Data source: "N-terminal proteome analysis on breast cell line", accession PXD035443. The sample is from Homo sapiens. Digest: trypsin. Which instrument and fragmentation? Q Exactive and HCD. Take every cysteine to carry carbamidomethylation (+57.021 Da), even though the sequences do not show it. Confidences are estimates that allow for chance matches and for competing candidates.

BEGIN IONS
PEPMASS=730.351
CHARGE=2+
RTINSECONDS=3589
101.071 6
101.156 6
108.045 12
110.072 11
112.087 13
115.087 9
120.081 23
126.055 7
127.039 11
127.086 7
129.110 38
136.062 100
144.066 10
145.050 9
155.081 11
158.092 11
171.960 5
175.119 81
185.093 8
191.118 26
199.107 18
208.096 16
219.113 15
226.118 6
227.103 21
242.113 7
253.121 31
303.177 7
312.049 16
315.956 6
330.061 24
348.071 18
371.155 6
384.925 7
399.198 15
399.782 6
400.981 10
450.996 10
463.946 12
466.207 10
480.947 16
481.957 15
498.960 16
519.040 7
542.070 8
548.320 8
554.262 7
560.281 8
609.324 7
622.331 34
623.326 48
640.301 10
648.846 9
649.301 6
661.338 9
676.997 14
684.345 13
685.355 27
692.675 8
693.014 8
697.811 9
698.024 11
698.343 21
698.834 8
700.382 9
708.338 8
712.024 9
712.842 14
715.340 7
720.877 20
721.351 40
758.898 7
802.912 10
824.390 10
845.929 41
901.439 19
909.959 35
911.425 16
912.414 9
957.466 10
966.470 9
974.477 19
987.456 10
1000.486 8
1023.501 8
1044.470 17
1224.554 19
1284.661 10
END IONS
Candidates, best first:
1. AFSSRSYTSGPGSR [confident, 99%]
Modified residues: none; Intensity explained: 23%; Protein: Keratin, type II cytoskeletal 8 (KRT8, P05787); Position in protein: 19-32; Species: Homo sapiens; Residues the ladder does not order: A1-F2, S3-R5, Y7-T8, P11-S13
Ion assignments: immonium R-NH3 at 112.087, immonium F at 120.081, y1-NH3 at 158.092, y1 at 175.119, a2 at 191.118, b2 at 219.113, internal SGP at 242.113, y4-NH3 at 399.198, y6 at 560.281, prec-H2O++ at 721.351, y8 at 824.390, y9 at 911.425, b9 at 987.456, b10 at 1044.470, y12-NH3 at 1224.554